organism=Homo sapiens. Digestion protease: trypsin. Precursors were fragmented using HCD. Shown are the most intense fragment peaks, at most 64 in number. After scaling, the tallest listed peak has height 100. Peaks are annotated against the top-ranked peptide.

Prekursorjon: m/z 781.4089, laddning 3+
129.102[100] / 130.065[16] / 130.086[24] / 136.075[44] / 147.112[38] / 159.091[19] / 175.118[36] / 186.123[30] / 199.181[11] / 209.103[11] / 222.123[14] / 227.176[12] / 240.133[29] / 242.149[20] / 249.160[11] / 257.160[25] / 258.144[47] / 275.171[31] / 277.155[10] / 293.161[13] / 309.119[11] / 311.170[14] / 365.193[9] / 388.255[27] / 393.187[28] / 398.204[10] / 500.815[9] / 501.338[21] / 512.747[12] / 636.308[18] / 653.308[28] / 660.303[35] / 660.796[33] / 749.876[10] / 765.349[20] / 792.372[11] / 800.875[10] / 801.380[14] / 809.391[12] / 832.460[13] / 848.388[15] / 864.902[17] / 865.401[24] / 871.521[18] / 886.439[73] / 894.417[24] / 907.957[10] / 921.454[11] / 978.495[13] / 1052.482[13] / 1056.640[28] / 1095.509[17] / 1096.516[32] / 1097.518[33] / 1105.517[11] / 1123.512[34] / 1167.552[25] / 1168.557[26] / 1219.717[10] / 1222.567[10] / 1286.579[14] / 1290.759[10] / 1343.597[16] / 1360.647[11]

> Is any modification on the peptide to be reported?
Yes, this peptide carries cyclisation to pyroglutamate on the N-terminus.

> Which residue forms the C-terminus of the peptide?
K, that is, lysine.

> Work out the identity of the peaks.
mz,ion
129.102,y1-H2O
130.086,y1-NH3
136.075,immonium Y
147.112,y1
159.091,immonium W
186.123,GK internal
199.181,IL-CO internal
222.123,b2-H2O
227.176,IL internal
240.133,b2
242.149,QI internal
257.160,y2-H2O
258.144,y2-NH3
275.171,y2
293.161,b3-H2O
311.170,b3
388.255,y3
398.204,b4
501.338,y4
636.308,b6
765.349,b7
800.875,b14++
801.380,b14++ isotope
848.388,b8-H2O
864.902,b15++
865.401,b15++ isotope
871.521,y7
921.454,b16++
1052.482,b9
1056.640,y9
1105.517,b10-H2O
1123.512,b10
1219.717,y10
1286.579,b11
1343.597,b12

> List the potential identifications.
{"(-17.03)-QKASTHETWAYGKEQILLQK": "near certain"}

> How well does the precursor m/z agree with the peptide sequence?
The error is -0.8 ppm relative to the theoretical m/z of 781.4095.